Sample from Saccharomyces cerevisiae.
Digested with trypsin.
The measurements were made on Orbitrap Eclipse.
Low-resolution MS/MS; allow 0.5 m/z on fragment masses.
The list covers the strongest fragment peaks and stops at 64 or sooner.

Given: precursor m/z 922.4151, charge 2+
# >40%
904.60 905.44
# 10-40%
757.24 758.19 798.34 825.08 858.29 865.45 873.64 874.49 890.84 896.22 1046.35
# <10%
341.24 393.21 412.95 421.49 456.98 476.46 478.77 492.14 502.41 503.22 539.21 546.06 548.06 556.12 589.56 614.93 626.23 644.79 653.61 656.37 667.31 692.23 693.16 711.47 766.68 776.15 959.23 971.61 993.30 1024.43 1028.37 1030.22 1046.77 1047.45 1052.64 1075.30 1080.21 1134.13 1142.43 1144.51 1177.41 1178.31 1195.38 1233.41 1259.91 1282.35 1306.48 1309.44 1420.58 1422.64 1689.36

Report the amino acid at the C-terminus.
K, that is, lysine.

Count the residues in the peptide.
The peptide is 18 residues long.

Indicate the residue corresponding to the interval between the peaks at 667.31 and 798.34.
The separation is 131.03, consistent with methionine (M) at residue mass 131.04.

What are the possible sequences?
* (pyro)-QLAQDQMSTTGSNSAGHK 99%

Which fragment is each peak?
858.29 [y9], 1046.35 [y11], 757.24 [y8], 798.34 [b7], 667.31 [b6], 959.23 [y10], 1177.41 [y12], 539.21 [b5], 1420.58 [y14], 1028.37 [y11-H2O], 1144.51 [b11], 1178.31 [y12 isotope]

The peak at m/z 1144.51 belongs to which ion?
m/z 1144.51: b11, the first 11 residues (QLAQDQMSTTG), charge 1+.